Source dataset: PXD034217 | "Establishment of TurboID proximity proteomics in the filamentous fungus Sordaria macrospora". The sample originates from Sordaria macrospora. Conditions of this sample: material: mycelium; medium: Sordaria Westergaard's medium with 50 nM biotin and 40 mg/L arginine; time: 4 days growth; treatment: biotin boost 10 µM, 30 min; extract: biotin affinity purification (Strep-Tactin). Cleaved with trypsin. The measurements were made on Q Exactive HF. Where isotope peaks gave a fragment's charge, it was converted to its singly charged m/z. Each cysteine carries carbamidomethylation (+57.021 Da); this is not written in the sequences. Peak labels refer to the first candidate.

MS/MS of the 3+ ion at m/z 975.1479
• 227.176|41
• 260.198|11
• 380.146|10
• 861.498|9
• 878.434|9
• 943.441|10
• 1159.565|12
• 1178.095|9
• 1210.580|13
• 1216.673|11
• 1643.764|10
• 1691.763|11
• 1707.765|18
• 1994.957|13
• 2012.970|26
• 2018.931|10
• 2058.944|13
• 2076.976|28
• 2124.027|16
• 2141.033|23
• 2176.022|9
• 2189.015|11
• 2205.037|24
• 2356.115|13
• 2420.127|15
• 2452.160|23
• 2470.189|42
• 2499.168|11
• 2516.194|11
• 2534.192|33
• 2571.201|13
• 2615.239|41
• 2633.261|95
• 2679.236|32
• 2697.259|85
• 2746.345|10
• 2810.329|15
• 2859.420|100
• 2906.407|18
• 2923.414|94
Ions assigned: 260.198 = y2 | 861.498 = y7 | 1216.673 = y10 | 2076.976 = y17 | 2205.037 = y18 | 1159.565 = y19 2+ | 2534.192 = y21 | 2697.259 = y22 | 2810.329 = y23 | 227.176 = b2 | 1707.765 = b14 | 2176.022 = b18 | 2012.970 = y17-CH4SO | 2058.944 = y17-H2O | 2141.033 = y18-CH4SO | 2470.189 = y21-CH4SO | 2516.194 = y21-H2O | 2633.261 = y22-CH4SO | 2679.236 = y22-H2O | 2746.345 = y23-CH4SO | 1643.764 = b14-CH4SO | 2923.414 = precursor | 380.146 = YDT internal
First choice: LLYDTLQNILM[Oxidation]GYDNQIIMQQTLK, carrying a potassium ion in place of a proton (+37.956 Da) at an undetermined site - very low